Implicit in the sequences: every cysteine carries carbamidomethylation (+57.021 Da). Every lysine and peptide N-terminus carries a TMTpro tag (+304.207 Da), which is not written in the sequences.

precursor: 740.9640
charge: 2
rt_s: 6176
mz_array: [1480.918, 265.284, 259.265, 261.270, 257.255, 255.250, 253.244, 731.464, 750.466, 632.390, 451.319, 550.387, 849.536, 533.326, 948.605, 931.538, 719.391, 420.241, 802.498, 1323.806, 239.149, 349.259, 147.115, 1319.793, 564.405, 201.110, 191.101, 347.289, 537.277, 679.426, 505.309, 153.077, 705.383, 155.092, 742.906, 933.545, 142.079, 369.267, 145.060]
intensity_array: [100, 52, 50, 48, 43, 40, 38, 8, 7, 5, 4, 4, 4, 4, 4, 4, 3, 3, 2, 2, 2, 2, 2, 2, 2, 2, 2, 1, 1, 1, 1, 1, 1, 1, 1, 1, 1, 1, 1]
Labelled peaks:
451.319: y1
550.387: y2
679.426: y3
750.466: y4
849.536: y5
948.605: y6
420.241: b1
533.326: b2
632.390: b3
731.464: b4
802.498: b5
931.538: b6
1480.918: p
Plausible peptides:
1. DIVVAEVK | 90%
Modifications: only the fixed ones
Calculated mass: 1479.9158 Da
Share of listed intensity explained: 33%
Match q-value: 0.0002
Observed mass: 1479.913 Da
Residues the ladder does not order: none

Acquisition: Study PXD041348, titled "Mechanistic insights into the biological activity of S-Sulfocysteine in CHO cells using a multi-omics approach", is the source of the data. Taxonomy: Cricetulus griseus. Conditions of this sample: run type: fraction series; strain: CHO-K1 GS; material: cells; extract: tryptic peptides, high pH reversed-phase fraction; fraction: fraction 2. Proteins were subjected to digestion with trypsin. The mass spectrometer was timsTOF Pro.